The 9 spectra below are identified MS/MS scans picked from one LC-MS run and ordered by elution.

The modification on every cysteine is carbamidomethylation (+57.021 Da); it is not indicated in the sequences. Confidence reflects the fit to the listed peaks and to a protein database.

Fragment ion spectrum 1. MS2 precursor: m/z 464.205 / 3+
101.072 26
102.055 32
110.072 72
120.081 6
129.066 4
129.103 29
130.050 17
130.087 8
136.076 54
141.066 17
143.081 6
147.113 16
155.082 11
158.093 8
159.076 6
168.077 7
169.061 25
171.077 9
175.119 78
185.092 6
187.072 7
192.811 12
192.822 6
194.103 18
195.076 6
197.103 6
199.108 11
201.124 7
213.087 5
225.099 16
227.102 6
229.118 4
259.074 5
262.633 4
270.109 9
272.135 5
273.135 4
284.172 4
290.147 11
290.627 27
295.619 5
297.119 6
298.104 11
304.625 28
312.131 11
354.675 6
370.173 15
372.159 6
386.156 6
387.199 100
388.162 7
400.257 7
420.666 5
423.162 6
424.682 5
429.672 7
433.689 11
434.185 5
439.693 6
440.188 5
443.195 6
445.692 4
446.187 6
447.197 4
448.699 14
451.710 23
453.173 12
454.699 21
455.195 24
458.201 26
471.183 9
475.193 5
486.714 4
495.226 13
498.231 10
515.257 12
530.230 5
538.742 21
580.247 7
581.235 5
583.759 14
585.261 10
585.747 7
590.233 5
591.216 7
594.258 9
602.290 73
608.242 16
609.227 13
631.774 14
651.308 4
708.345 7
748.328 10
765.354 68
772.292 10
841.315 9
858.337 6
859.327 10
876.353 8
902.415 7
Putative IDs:
1) QGQ(deam)SSHYSQPDR (98%)
Ion assignments:
y3 387.199
y1 175.119
y5 602.290
imm H 110.072
y6 765.354
imm Y 136.076
b6-H2O 2+ 304.625
a1 101.072
prec-H2O 3+ 458.201
b2-NH3 169.061
y7 2+ 451.710
y9 2+ 538.742
y3 2+ 194.103
SH internal 225.099
b6-H2O 608.242
y3-NH3 370.173
y11 2+ 631.774
b6-NH3 609.227
y8 2+ 495.226
y4 515.257
SSH internal 312.131
b3-NH3 298.104
y2 290.147
y4-NH3 498.231
y6-NH3 748.328
b8-NH3 859.327
b7-NH3 772.292
y5-NH3 585.261
y10-H2O 2+ 594.258
b5-H2O 471.183
a2 158.093
b8 876.353
y7 902.415
b2-H2O 168.077
GQ(deam) internal 187.072
SHY internal 388.162
b8-H2O 2+ 429.672
y7-NH3 2+ 443.195
b8-H2O 858.337
SH-CO internal 197.103
GQ(deam)-CO internal 159.076
b3-H2O 297.119
b7-H2O 2+ 386.156
PD-CO internal 185.092
y2-H2O 272.135
SSHY internal 475.193
y9-NH3 2+ 530.230
PD internal 213.087
y8-NH3 2+ 486.714

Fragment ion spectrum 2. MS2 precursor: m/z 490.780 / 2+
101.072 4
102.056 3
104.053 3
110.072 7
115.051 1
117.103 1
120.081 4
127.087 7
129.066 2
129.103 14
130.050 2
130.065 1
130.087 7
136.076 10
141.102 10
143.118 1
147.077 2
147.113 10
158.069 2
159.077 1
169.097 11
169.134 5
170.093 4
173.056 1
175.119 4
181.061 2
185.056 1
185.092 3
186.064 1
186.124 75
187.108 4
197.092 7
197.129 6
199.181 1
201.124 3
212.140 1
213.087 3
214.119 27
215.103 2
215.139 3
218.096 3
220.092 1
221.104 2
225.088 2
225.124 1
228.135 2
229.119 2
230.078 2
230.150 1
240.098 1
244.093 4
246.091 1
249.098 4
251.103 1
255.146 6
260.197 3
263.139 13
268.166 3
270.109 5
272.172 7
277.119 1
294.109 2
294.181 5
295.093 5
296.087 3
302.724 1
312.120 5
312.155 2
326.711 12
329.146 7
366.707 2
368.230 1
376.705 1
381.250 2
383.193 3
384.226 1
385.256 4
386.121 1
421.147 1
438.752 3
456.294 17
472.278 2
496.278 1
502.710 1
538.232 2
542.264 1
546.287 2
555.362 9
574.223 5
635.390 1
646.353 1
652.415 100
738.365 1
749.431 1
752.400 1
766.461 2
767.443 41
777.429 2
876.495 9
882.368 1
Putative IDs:
1) NVN(deam)PVALPR (99%)
Ion assignments:
y6 652.415
a2 186.124
y7 767.443
b2 214.119
y4 456.294
y6 2+ 326.711
y5 555.362
y2 272.172
b3 329.146
b2-NH3 197.092
PV internal 197.129
y2-NH3 255.146
PV-CO internal 169.134
b3-NH3 312.120
VN(deam)-CO internal 187.108
y1 175.119
y3 385.256
PVA internal 268.166
N(deam)P internal 213.087
N(deam)P-CO internal 185.092
N(deam)PVA internal 383.193
VN(deam) internal 215.103
VN(deam)P internal 312.155
PVAL internal 381.250
y6-NH3 635.390
y3-NH3 368.230
y7 2+ 384.226

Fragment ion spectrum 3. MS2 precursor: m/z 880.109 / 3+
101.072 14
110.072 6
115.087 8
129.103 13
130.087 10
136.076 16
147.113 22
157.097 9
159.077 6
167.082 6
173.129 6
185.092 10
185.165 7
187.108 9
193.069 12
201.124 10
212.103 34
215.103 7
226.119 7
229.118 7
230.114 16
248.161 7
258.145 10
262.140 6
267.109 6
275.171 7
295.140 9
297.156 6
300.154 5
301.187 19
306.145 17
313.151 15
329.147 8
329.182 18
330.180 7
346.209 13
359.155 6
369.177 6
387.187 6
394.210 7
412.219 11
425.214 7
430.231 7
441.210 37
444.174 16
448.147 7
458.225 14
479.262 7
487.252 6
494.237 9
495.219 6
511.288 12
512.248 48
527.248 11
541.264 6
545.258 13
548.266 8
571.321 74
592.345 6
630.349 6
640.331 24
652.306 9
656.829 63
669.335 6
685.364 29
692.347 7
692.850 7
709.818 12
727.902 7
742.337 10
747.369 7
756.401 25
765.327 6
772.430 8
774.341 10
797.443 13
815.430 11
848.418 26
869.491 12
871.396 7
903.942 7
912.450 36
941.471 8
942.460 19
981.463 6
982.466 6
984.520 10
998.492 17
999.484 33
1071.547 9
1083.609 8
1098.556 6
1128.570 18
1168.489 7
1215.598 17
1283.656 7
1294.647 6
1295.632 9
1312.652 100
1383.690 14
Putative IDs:
1) ASAVESLR(cit)PSQQAPSGSDLANPQAQK (99%)
Ion assignments:
y13 1312.652
y5 571.321
y13 2+ 656.829
PSQQA internal 512.248
PSQQ internal 441.210
y18 2+ 912.450
b3-H2O 212.103
y6 685.364
y7 756.401
b7-H2O 640.331
y1 147.113
a4 301.187
b4 329.182
y11 1128.570
y12 1215.598
b3 230.114
PSGSD internal 444.174
PSQ internal 313.151
b5 458.225
imm Q 101.072
y14 1383.690
y1-H2O 129.103
b6 545.258
y3 346.209
y8 869.491
b8 815.430
b6-H2O 527.248
SL internal 201.124
y1-NH3 130.087
y2-NH3 258.145
y9 984.520
PS internal 185.092
y13-NH3 1295.632
PS-CO internal 157.097
PSQ-H2O internal 295.140
y10 1071.547
PSGS internal 329.147
y14 2+ 13C 692.850
y14 2+ 692.347
y2 275.171
y18-NH3 2+ 903.942
a5 430.231
QQAP internal 425.214
VE internal 229.118
PQ internal 226.119
b15-NH3 2+ 747.369
SL-CO internal 173.129
SAVE internal 387.187
PS-H2O internal 167.082
y13-H2O 1294.647
b2 159.077
ESLR(cit) internal 487.252
QAP internal 297.156
AVE internal 300.154

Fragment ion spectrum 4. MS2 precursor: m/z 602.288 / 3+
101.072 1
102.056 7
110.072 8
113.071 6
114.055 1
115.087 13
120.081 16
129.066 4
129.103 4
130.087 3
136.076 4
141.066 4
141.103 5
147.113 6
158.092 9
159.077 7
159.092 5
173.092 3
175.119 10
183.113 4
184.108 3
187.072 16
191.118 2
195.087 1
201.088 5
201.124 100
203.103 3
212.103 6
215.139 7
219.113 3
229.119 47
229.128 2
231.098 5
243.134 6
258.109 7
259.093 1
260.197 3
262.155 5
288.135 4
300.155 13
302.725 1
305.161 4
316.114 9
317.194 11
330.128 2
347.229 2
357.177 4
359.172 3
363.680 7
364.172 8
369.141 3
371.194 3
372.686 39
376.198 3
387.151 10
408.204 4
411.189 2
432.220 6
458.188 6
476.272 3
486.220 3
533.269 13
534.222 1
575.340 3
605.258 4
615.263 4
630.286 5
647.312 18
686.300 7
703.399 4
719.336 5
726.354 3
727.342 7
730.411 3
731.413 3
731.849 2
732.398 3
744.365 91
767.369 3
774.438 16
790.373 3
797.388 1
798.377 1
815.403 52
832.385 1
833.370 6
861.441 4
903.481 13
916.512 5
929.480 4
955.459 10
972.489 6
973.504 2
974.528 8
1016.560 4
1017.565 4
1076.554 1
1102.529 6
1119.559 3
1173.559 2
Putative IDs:
1) DLAGEEAFR(cit)APNTDAAR (99%)
Ion assignments:
a2 201.124
y7 744.365
y8 815.403
b2 229.119
y7 2+ 372.686
y6 647.312
imm F 120.081
GE internal 187.072
b3 300.155
y5 533.269
y3 317.194
AGEE internal 387.151
y1 175.119
y9-NH3 955.459
GEE internal 316.114
y1-NH3 158.092
y7-NH3 2+ 364.172
b7 686.300
y7-H2O 2+ 363.680
AGE internal 258.109
GE-CO internal 159.077
imm E 102.056
y7-NH3 727.342
b8 833.370
y10-NH3 1102.529
y9 972.489
y4 432.220
PN internal 212.103
EE-CO internal 231.098
EA internal 201.088
y6-NH3 630.286
b4 357.177
b6 615.263
y8 2+ 408.204
AG internal 129.066
FR(cit) internal 305.161
y7-H2O 726.354
AF internal 219.113
EA-CO internal 173.092
y10 1119.559
PN-CO internal 184.108
b5 486.220
AFR(cit) internal 376.198
LAGE internal 371.194
y2-NH3 229.128
EEA internal 330.128
y11-NH3 1173.559
AF-CO internal 191.118
y8-NH3 798.377
EE internal 259.093
AG-CO internal 101.072
y8-H2O 797.388

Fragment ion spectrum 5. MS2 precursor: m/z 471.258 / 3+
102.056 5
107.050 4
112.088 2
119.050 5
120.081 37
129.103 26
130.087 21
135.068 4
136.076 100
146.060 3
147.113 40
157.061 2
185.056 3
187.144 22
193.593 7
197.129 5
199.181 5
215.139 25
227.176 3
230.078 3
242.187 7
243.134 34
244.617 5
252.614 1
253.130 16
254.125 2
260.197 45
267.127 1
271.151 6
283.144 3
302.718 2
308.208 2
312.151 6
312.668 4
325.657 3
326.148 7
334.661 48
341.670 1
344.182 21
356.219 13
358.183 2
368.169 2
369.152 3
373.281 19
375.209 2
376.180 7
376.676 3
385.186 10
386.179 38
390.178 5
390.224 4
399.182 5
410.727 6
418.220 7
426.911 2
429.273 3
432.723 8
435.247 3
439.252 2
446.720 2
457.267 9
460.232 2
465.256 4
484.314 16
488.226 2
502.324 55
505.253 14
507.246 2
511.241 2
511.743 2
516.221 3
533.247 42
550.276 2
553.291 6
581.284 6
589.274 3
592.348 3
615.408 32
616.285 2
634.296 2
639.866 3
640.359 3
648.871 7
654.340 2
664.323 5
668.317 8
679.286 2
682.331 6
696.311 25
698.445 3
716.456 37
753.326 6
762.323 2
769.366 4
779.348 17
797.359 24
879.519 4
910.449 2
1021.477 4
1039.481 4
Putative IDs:
1) N(deam)NRFYTIEILK (90%)
2) NN(deam)RFYTIEILK (10%)
Ion assignments (first sequence):
imm Y 136.076
y4 502.324
y2 260.197
b4 533.247
y1 147.113
b3 386.179
y6 716.456
imm F 120.081
IE internal 243.134
y5 615.408
y1-H2O 129.103
TI internal 215.139
b5 696.311
b6 797.359
y3 2+ 187.144
y1-NH3 130.087
TIE internal 344.182
y3 373.281
b6-H2O 779.348
y4-H2O 484.314
a4 505.253
IEI internal 356.219
TIEI internal 457.267
a5 668.317
b3 2+ 193.593
NRF internal 418.220
y2-H2O 242.187
y10 2+ 648.871
NRFY internal 581.284
NR internal 271.151
imm E 102.056
b6-H2O 2+ 390.178
IL-CO internal 199.181
b6 2+ 399.182
TI-H2O internal 197.129
a6 769.366
b8 1039.481
b8-H2O 1021.477
prec-H2O 3+ 465.256
y7 879.519
y10-NH3 2+ 640.359
b3-NH3 369.152
IL internal 227.176
y6-H2O 698.445
b2 230.078
b4-NH3 516.221
y10-H2O 2+ 639.866
y5 2+ 308.208
b5-NH3 679.286
b3-H2O 368.169
b8-H2O 2+ 13C 511.743
b7-H2O 2+ 446.720
b7 910.449
a3 358.183
YTIE internal 507.246
b8-H2O 2+ 511.241
imm R-NH3 112.088
b4 2+ 267.127

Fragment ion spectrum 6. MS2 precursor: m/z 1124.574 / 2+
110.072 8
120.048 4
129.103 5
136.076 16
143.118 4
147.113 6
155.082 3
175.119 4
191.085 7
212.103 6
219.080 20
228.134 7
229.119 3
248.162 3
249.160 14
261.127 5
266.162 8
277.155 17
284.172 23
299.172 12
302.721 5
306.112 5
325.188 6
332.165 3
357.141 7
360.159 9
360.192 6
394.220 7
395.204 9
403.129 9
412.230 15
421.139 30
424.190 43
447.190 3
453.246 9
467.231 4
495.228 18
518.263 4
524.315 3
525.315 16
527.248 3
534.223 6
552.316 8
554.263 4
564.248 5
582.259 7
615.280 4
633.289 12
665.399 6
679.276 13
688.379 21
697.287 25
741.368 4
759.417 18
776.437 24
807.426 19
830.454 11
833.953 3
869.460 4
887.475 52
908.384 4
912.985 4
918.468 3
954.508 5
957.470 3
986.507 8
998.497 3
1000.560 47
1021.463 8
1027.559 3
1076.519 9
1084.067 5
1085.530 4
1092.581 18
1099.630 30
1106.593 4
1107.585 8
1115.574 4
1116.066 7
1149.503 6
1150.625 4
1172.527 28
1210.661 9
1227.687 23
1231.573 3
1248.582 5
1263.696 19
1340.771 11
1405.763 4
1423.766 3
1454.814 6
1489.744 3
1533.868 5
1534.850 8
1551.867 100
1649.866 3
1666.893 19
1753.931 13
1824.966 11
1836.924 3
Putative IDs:
1) YLM(ox)ASDPNLQVLGAAYIQHK (99%)
Ion assignments:
y14 1551.867
y8 887.475
y9 1000.560
b3 424.190
y10 1099.630
M(ox)ASD internal 421.139
b6 697.287
y14 2+ 776.437
y2 284.172
y11 1227.687
y5 688.379
M(ox)A internal 219.080
y15 1666.893
y6 759.417
prec-CH4SO 2+ 1092.581
b4 495.228
b2 277.155
y4 525.315
imm Y 136.076
y3 412.230
a2 249.160
y16 1753.931
b6-H2O 679.276
b6-CH4SO 633.289
y12 1340.771
y7 830.454
y17 1824.966
y11-NH3 1210.661
PNLQ internal 453.246
y3-NH3 395.204
imm H 110.072
y14-NH3 1534.850
PNLQV internal 552.316
y18 2+ 986.507
y2-H2O 266.162
b9 1021.463
NL internal 228.134
M(ox)A-CO internal 191.085
y3-H2O 394.220
b5 582.259
prec-NH3 2+ 1116.066
PNLQVL internal 665.399
b3-CH4SO 360.192
PN internal 212.103
PNL internal 325.188
y1 147.113
y13 1454.814
y18-CH4SO 2+ 954.508
b5-H2O 564.248
M(ox)AS internal 306.112
LM(ox) internal 261.127
y1-H2O 129.103
b10-CH4SO 1085.530
y17 2+ 912.985
a4 467.231
a5 554.263
prec-H2O 2+ 1115.574
b5-CH4SO 518.263
b8 908.384
LM(ox)A internal 332.165
b17 1836.924
b9-CH4SO 957.470
b11-NH3 1231.573
y15 2+ 833.953
b14 1489.744
y15-NH3 1649.866

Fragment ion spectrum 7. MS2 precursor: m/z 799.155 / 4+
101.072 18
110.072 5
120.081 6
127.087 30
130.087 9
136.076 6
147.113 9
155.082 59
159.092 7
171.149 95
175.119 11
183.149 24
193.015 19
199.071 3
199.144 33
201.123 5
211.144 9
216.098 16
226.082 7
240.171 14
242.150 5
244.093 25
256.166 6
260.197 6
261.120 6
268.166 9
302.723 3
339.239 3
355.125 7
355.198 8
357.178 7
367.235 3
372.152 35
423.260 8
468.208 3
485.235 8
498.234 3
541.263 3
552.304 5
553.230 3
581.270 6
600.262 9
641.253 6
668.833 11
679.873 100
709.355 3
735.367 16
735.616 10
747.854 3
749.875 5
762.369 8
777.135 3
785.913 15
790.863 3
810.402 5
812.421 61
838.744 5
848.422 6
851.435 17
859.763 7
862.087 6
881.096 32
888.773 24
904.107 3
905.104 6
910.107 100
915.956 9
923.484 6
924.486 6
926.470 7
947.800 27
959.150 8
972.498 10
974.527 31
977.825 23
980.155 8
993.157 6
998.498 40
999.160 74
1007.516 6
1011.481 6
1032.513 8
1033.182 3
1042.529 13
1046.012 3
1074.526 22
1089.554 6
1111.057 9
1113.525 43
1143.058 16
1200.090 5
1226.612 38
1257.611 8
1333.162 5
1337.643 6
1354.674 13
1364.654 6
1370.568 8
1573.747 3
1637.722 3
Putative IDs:
1) VVGPISGADLHGM(ox)LEMPDLRDGSNVIVTER (99%)
Ion assignments:
y25 3+ 910.107
y12 2+ 679.873
a2 171.149
y28 3+ 999.160
GP internal 155.082
b2 199.144
y24 3+ 881.096
y9 974.527
GP-CO internal 127.087
y26 3+ 947.800
GAD internal 244.093
PI-CO internal 183.149
y19 2+ 1074.526
y15 2+ 851.435
SGA internal 216.098
y20 2+ 1143.058
y27 4+ 735.367
y14 2+ 785.913
y19-CH4SO 2+ 1042.529
y1 175.119
y17 2+ 972.498
y27 4+ 13C 735.616
GPI internal 268.166
y16 2+ 915.956
PI internal 211.144
y20-CH4SO 2+ 1111.057
y27 3+ 980.155
y20 3+ 762.369
GPIS internal 355.198
GADL internal 357.178
b3 256.166
y10 1089.554
y23 3+ 862.087
y25 2+ 1364.654
IS internal 201.123
imm H 110.072
y18 2+ 1046.012
VGPI internal 367.235
PISGAD internal 541.263

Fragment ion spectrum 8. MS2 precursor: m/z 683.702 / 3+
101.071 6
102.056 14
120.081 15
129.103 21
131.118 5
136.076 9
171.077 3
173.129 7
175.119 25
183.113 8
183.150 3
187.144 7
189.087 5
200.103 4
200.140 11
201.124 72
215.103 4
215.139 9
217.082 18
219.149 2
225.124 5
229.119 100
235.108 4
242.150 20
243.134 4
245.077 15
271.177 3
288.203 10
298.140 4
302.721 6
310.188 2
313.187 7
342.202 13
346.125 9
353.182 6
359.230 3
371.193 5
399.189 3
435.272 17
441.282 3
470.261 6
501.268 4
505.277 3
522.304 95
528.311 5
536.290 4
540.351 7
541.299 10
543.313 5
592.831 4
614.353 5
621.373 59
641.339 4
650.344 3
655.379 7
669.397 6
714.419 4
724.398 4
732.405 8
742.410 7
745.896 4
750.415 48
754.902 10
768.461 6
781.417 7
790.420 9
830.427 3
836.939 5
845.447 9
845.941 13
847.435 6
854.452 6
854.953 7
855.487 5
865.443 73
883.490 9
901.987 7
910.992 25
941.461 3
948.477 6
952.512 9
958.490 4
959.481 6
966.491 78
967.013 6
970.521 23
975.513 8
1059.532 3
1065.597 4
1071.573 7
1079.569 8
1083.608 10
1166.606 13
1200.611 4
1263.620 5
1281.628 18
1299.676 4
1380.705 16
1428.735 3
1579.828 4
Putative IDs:
1) VELQAKVDSLTDEVSFLR (99%)
Ion assignments:
b2 229.119
y4 522.304
y8 966.491
y7 865.443
a2 201.124
y5 621.373
y6 750.415
y1 175.119
y16 2+ 910.992
b9 970.521
LQ internal 242.150
y11 1281.628
TD internal 217.082
y3 435.272
y12 1380.705
imm F 120.081
DE internal 245.077
imm E 102.056
y15-NH3 2+ 845.941
b3 342.202
y10 1166.606
AK internal 200.140
y13 2+ 754.902
b10 1083.608
b5 541.299
y2 288.203
y14 2+ 790.420
LT internal 215.139
TDE internal 346.125
b9-H2O 952.512
y15-H2O 2+ 845.447
b8 883.490
y6-H2O 732.405
y17 2+ 975.513
y9 1079.569
y16-H2O 2+ 901.987
LT-CO internal 187.144
y14-H2O 2+ 781.417
y15 2+ 13C 854.953
LQA internal 313.187
b4 470.261
ELQ-H2O internal 353.182
y8-H2O 948.477
y15 2+ 854.452
y7-H2O 847.435
b7 768.461
imm Q 101.071
b6 669.397
TD-CO internal 189.087
EL-H2O internal 225.124
ELQ internal 371.193
y11-H2O 1263.620
b12 1299.676
b11 2+ 592.831
y14 1579.828
EL internal 243.134
VD internal 215.103
y13-H2O 2+ 745.896
b10-H2O 1065.597
b12-H2O 2+ 641.339
SF internal 235.108
QA internal 200.103
b12 2+ 650.344
LQAK internal 441.282
y2-NH3 271.177
y4-NH3 505.277
b13 1428.735

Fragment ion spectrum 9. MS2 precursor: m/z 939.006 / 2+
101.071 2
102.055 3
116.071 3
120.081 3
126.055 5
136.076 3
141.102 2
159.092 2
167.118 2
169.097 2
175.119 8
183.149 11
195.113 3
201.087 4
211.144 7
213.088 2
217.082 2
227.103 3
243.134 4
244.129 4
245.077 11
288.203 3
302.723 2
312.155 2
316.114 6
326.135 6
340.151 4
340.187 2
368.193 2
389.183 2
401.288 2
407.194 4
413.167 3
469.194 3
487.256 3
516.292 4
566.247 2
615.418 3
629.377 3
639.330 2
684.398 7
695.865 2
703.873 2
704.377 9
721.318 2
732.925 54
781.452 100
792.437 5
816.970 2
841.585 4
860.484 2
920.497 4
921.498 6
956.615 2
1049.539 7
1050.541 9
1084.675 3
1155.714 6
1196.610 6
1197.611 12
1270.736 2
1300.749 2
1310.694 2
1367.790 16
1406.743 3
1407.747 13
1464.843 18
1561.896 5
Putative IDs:
1) DEAPPPDAQDLITLLLR (99%)
Ion assignments:
y14 2+ 781.452
y13 2+ 732.925
y13 1464.843
y12 1367.790
b2 245.077
y1 175.119
y12 2+ 684.398
b3 316.114
y10 1155.714
y14 1561.896
y7 841.585
PPPD internal 407.194
EA internal 201.087
imm E 102.055
y5 615.418
y2 288.203
y9 1084.675
PP internal 195.113
b4 413.167
a2 217.082
y8 956.615
y11 1270.736
y15 2+ 816.970
AP-CO internal 141.102
y3 401.288
PP-CO internal 167.118
PD internal 213.088
imm Q 101.071
AP internal 169.097

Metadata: The sample was obtained from Homo sapiens. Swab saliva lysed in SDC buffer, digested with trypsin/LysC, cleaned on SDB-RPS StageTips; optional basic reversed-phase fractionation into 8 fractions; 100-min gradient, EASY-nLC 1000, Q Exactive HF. Sample details: material: saliva; clinical group: healthy; fraction: 1. Peptides were produced with trypsin as the protease. Precursor fragmentation: HCD.